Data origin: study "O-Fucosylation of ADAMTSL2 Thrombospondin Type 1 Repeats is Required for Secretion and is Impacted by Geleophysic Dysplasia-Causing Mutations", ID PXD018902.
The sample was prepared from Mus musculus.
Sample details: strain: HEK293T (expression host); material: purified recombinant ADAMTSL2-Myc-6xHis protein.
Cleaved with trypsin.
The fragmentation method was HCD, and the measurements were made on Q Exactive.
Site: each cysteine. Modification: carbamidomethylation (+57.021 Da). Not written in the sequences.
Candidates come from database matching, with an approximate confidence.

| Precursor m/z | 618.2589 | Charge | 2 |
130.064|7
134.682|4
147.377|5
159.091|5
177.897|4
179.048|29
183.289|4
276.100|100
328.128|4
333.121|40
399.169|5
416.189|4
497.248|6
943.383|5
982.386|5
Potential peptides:
- QWTVSDWGPC - medium, 80%
Explained peaks: 159.091 -> W immonium, 179.048 -> y1, 276.100 -> y2, 333.121 -> y3, 399.169 -> b3-17, 416.189 -> b3, 497.248 -> b4-18, 943.383 -> b8-17